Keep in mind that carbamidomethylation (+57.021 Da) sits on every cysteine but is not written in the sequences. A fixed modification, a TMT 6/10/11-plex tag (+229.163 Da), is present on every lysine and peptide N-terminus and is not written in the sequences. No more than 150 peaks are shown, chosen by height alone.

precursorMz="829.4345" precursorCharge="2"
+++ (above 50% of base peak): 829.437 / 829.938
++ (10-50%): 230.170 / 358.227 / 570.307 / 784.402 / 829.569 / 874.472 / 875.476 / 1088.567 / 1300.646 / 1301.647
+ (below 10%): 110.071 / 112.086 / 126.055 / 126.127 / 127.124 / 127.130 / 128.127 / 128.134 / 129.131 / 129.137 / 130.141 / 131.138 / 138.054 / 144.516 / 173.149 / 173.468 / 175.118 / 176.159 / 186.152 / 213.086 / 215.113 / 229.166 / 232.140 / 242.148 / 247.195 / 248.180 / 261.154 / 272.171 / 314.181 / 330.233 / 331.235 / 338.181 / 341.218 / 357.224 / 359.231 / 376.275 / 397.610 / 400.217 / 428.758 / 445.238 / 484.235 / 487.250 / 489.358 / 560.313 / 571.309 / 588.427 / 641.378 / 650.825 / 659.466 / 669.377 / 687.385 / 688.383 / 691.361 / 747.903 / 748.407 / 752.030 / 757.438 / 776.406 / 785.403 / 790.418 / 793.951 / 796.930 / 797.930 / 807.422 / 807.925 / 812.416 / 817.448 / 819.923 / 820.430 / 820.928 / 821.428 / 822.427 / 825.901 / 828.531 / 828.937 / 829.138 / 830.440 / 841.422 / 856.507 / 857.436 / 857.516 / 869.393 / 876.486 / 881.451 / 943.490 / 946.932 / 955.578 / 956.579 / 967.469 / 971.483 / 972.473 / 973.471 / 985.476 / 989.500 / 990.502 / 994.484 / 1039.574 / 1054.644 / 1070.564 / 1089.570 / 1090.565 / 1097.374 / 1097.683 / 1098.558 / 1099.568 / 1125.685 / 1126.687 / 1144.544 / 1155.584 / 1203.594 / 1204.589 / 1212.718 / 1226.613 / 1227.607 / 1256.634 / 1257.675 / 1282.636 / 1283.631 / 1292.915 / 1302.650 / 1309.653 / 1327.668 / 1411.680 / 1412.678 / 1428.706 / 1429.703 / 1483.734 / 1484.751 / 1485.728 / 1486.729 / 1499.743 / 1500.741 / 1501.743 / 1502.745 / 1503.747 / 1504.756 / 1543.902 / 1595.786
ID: QPDVN(deam)GSGIGATVGR
Estimated probability: 99%
Molecular formula: C66[13C]4H117N20[15N]O25
Intensity explained: 75%
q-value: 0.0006
Protein's organism: Chaetomium thermophilum
Measured neutral mass: 1656.854 Da
Fragment assignments:
ion	m/z
y1	175.12
y2	232.14
y6	560.31
y9	817.45
y10	874.47
y11	989.50
y12	1088.57
y13	1203.59
y14	1300.65
y14++	650.83
b1	358.23
b3	570.31
b4	669.38
b5	784.40
b6	841.42
b8	985.48
b9	1098.56
b10	1155.58
b11	1226.61
b12	1327.67
y2-NH3	215.11
y3-NH3	314.18
y11-H2O	971.48
y11-NH3	972.47
y12-H2O	1070.56
y14-H2O	1282.64
b8-H2O	967.47
b12-H2O	1309.65
a1	330.23
a4	641.38
precursor-H2O++	820.43
precursor-NH3++	820.93
precursor++	829.44
internal PD	213.09
internal IGA	242.15
immonium R-NH3	112.09
cleaved tag	230.17
reporter ion	126.13
reporter ion	127.12
reporter ion	127.13
reporter ion	128.13
reporter ion	128.13
reporter ion	129.13
reporter ion	129.14
reporter ion	130.14
reporter ion	131.14
a1 13C	331.24
b1 13C	359.23
b3 13C	571.31
b5 13C	785.40
precursor-NH3++ 13C	821.43
precursor++ 13C	829.94
precursor++ 13C2	830.44
y10 13C	875.48
y10 13C2	876.49
y11-NH3 13C	973.47
y11 13C	990.50
y12 13C	1089.57
y12 13C2	1090.57
b9 13C	1099.57
y13 13C	1204.59
b11 13C	1227.61
y14 13C	1301.65
y14 13C2	1302.65

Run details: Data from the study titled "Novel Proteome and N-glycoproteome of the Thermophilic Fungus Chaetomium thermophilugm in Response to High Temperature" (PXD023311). This one is from Thermochaetoides thermophila. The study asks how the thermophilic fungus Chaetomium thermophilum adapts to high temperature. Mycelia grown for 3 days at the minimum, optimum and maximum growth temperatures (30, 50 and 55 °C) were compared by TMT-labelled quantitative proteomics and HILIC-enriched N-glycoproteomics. Conditions of this sample: strain: CGMCC 3.17990; material: mycelium; medium: CCM medium; time: 3 days growth; temperature: 30, 50 and 55 °C mixed in one TMT set; fraction: 11. Digestion was done with trypsin. These are HCD spectra acquired on Q Exactive Plus.